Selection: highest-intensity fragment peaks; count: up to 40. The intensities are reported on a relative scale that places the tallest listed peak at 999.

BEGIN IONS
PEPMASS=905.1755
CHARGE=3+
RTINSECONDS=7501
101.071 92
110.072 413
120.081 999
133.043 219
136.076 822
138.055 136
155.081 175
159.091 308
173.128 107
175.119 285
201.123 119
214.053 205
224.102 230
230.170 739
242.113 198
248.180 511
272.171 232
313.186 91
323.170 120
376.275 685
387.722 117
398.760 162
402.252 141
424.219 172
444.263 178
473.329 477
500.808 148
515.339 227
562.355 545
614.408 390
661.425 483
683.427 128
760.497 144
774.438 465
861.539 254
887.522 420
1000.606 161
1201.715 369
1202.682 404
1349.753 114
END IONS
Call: [+229.1629]-ATLVC[+57.0215]LISDFYPGSVTVVWK[+229.1629] (confident)
Modified residues: a TMT 6/10/11-plex tag on the N-terminus, carbamidomethylation on C5 and a TMT 6/10/11-plex tag on K20
Molecular formula: C122[13C]8H203N25[15N]2O33S
Theoretical neutral mass: 2712.4966 Da
Bonds covered: 12 of 19
Observed mass: 2712.505 Da
Residues the ladder does not order: A1-T2, S8-Y11, P12-V15
Fragment annotation:
120.081  immonium F
136.076  immonium Y
230.170  cleaved tag
376.275  y1
562.355  y2
661.425  y3
774.438  b5
887.522  b6
614.408  b4
1201.715  y9
159.091  immonium W
861.539  y5
224.102  internal PGS-H2O
515.339  b3
133.043  immonium C(cam)
242.113  internal PGS
155.081  internal PG
1000.606  b7
760.497  y4
402.252  b2
201.123  internal IS
173.128  internal IS-CO

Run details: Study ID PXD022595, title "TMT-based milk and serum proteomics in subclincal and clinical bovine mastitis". Species: Bos taurus. BCA protein assay; 35 µg protein reduced (DTT), alkylated (IAA), acetone-precipitated, trypsin-digested; TMT sixplex labelling with pooled internal standard; DDA LC-MS/MS on Q Exactive. Experimental condition: material: serum. The enzyme used for digestion was trypsin. The measurements were made on Q Exactive.